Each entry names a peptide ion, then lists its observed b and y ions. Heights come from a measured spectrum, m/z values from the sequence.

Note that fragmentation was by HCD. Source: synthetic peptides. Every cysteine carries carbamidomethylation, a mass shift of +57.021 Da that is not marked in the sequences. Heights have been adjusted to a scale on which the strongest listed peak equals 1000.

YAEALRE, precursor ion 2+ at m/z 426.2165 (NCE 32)
148.060:10 y1+
235.108:190 b2+
304.162:50 y2+
364.150:30 b3+
417.246:100 y3+
488.283:530 y4+
617.325:1000 y5+
688.362:860 y6+

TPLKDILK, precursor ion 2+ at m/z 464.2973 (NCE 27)
147.113:300 y1+
199.108:120 b2+
260.197:70 y2+
312.192:50 b3+
365.247:100 y6++
373.281:140 y3+
413.773:1000 y7++
440.287:30 b4+
488.308:80 y4+
555.314:110 b5+
616.403:190 y5+
668.398:120 b6+
729.487:330 y6+
781.482:240 b7+
826.540:100 y7+

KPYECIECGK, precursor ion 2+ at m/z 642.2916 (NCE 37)
147.113:240 y1+
204.134:430 y2+
226.155:310 b2+
364.165:1000 y3+
389.218:90 b3+
493.208:520 y4+
518.261:70 b4+
569.239:20 b9++
578.244:220 y9++
606.292:250 y5+
678.292:150 b5+
766.322:470 y6+
791.376:140 b6+
895.365:600 y7+
920.418:130 b7+
1058.428:580 y8+
1080.449:30 b8+
1137.470:80 b9+
1155.481:630 y9+

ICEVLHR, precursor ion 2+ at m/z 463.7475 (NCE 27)
175.119:140 y1+
274.122:320 b2+
312.178:130 y2+
403.165:150 b3+
407.205:850 y6++
425.262:250 y3+
502.233:70 b4+
524.330:310 y4+
615.317:10 b5+
653.373:1000 y5+
752.376:30 b6+
813.404:640 y6+

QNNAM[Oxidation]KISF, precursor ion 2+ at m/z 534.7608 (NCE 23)
166.086:621 y1+
243.109:103 b2+
253.118:1000 y2+
357.152:34 b3+
408.705:138 b7++
413.710:34 y7++
452.221:379 b8++
641.333:103 y5+
703.319:69 b6+
712.370:103 y6+
816.403:345 b7+
826.413:172 y7+
903.435:172 b8+
940.456:69 y8+

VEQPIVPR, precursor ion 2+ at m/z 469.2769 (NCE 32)
175.119:20 y1+
229.118:180 b2+
272.172:250 y2+
291.192:80 y5++
357.177:40 b3+
371.240:100 y3+
484.324:100 y4+
581.377:1000 y5+
709.436:210 y6+
838.478:50 y7+

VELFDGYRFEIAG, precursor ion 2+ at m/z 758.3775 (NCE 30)
147.076:120 y2+
229.118:1000 b2+
260.160:40 y3+
342.202:260 b3+
489.271:20 b4+
490.745:10 b8++
604.298:20 b5+
628.801:60 b10++
685.343:10 b11++
692.373:70 y6+
855.436:50 y7+
912.457:330 y8+
980.484:30 b8+
1027.484:380 y9+
1127.552:30 b9+
1174.553:450 y10+
1256.595:300 b10+
1287.637:310 y11+
1369.679:70 b11+
1416.679:40 y12+

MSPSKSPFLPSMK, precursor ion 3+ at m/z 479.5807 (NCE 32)
147.113:150 y1+
219.080:300 b2+
231.623:140 y4++
278.153:140 y2+
316.133:40 b3+
365.185:60 y3+
410.225:80 y7++
462.238:1000 y4+
488.252:20 b9++
517.789:60 y9++
561.305:70 y10++
575.322:150 y5+
609.831:270 y11++
618.292:20 b6+
653.347:140 y12++
722.391:60 y6+
819.443:360 y7+
862.413:20 b8+
906.475:260 y8+
1034.570:50 y9+
1121.602:70 y10+

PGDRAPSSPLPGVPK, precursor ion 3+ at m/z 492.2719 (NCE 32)
147.113:190 y1+
155.081:190 b2+
244.166:1000 y2+
249.127:90 b5++
249.158:230 y5++
270.108:20 b3+
297.653:20 b6++
341.169:120 b7++
354.226:40 y7++
384.685:210 b8++
400.255:30 y4+
433.212:290 b9++
489.754:40 b10++
497.308:660 y5+
566.791:80 b12++
610.392:40 y6+
616.325:20 b13++
681.331:120 b7+
689.378:200 y14++
707.445:140 y7+
768.363:420 b8+
978.500:280 b10+
1132.575:70 b12+

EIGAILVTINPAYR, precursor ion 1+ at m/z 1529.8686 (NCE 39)
175.119:570 y1+
243.134:110 b2+
300.155:290 b3+
338.182:90 y2+
371.193:1000 b4+
484.277:810 b5+
506.272:590 y4+
597.361:290 b6+
620.315:220 y5+
696.429:110 b7+
733.399:140 y6+
797.477:90 b8+
834.447:110 y7+
933.515:60 y8+
1046.599:80 y9+
1287.742:50 y12+
1400.826:130 y13+

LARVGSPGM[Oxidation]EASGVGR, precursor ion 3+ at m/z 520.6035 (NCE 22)
185.128:30 b2+
232.140:100 y2+
238.135:20 y5++
273.653:20 y6++
331.209:40 y3+
338.175:30 y7++
341.206:20 b7++
341.230:10 b3+
369.716:70 b8++
388.230:370 y4+
411.692:190 y8++
440.298:40 b4+
443.234:530 b9++
475.262:1000 y5+
488.729:650 y10++
497.319:50 b5+
507.755:790 b10++
532.245:80 y11++
543.274:730 b11++
546.299:550 y6+
560.756:20 y12++
584.352:480 b6+
586.790:210 b12++
610.290:20 y13++
615.301:30 b13++
664.835:40 b14++
675.342:470 y7+
688.341:80 y14++
723.860:60 y15++
738.426:220 b8+
822.377:30 y8+
879.399:60 y9+
885.461:90 b9+
1014.504:30 b10+

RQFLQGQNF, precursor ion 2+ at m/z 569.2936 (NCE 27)
166.086:180 y1+
273.163:20 b4++
280.129:420 y2+
285.167:100 b2+
337.193:80 b5++
365.703:80 b6++
408.188:20 y3+
429.733:70 b7++
432.235:200 b3+
465.209:60 y4+
486.754:140 b8++
545.319:580 b4+
593.268:60 y5+
673.378:1000 b5+
706.352:20 y6+
730.399:210 b6+
858.458:730 b7+
972.501:190 b8+

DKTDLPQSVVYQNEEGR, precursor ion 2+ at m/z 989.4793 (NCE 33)
175.119:20 y1+
232.140:90 y2+
244.129:130 b2+
345.177:80 b3+
361.183:60 y3+
460.204:240 b4+
573.288:380 b5+
604.269:40 y5+
703.339:70 y12++
732.327:60 y6+
798.399:30 b7+
895.390:290 y7+
984.500:20 b9+
994.459:270 y8+
1083.568:30 b10+
1093.527:70 y9+
1180.559:200 y10+
1308.618:80 y11+
1405.671:1000 y12+
1518.755:80 y13+
1633.782:30 y14+

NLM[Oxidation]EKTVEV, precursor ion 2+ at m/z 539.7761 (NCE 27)
118.086:400 y1+
228.134:400 b2+
247.129:230 y2+
346.197:40 y3+
367.181:40 b6++
375.170:130 b3+
416.715:50 b7++
426.213:50 y7++
481.237:290 b8++
482.755:190 y8++
504.212:80 b4+
575.340:70 y5+
632.307:70 b5+
704.383:340 y6+
733.355:260 b6+
832.423:470 b7+
851.418:1000 y7+
961.466:520 b8+
964.502:30 y8+